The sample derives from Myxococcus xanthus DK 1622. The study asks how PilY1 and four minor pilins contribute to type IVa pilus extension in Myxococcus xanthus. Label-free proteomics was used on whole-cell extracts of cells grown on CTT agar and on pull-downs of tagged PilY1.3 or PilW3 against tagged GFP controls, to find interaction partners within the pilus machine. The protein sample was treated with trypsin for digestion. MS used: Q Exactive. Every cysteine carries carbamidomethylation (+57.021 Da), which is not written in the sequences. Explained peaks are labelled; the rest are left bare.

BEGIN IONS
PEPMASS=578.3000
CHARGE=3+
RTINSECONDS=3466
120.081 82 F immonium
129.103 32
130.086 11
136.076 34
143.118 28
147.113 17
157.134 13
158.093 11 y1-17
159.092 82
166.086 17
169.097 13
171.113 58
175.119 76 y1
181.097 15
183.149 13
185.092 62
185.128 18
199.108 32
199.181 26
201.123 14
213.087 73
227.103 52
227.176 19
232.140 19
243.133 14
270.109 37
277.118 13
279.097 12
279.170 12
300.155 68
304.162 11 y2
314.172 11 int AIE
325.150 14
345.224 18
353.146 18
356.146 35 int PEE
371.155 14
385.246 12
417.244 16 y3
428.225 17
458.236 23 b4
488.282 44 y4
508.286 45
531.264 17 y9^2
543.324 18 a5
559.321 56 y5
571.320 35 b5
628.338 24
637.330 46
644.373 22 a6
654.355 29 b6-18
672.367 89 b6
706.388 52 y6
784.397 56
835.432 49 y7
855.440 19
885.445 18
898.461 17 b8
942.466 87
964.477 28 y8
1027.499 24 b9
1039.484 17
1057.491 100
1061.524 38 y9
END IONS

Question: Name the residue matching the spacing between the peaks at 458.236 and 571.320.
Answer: gap=113.084; residue=leucine or isoleucine (L/I); residue mass=113.084

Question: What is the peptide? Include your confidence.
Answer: RAETLTPEEFAAIER [confident]

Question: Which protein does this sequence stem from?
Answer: Ribosomal RNA small subunit methyltransferase A (rsmA, Q1DAP2), residues 255 to 269.

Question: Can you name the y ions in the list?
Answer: y1, y2, y3, y4, y5, y6, y7, y8 and y9.